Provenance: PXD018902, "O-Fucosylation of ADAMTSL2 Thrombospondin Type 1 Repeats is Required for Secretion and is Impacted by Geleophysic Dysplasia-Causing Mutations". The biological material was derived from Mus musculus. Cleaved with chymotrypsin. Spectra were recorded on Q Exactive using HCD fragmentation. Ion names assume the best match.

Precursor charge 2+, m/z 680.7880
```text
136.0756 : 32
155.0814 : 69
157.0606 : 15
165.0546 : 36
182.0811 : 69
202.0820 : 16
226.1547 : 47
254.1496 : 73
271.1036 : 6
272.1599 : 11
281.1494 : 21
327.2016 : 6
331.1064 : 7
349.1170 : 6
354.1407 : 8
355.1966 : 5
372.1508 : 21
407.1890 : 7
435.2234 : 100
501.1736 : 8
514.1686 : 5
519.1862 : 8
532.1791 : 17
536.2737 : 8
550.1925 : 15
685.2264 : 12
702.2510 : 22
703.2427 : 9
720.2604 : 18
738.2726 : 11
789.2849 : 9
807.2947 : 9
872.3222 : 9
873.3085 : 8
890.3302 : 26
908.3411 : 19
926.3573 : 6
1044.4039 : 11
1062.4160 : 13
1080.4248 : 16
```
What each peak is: 136.0756 (Imm-Y), 155.0814 (int PG), 182.0811 (y(1)), 202.0820 (b(2)), 254.1496 (int PGV), 271.1036 (b(3)-H2O), 281.1494 (y(2)), 331.1064 (int STC[Carbamidomethyl]-H2O), 349.1170 (int STC[Carbamidomethyl]), 355.1966 (int TPGV), 372.1508 (b(4)-H2O), 435.2234 (y(4)), 532.1791 (b(5)-H2O), 536.2737 (y(5)), 550.1925 (b(5)), 720.2604 (b(7)-H2O), 738.2726 (b(7)), 807.2947 (b(8)-H2O), 908.3411 (b(9)-H2O), 926.3573 (b(9)), 1062.4160 (b(11)-H2O), 1080.4248 (b(11))
Peptide: [Carbamidomethyl]-GSSTC[Carbamidomethyl]STSTPGVY
Probability correct: 0.70
Other possibilities: anything else, probability 0.30
Observed mass: 1359.561 Da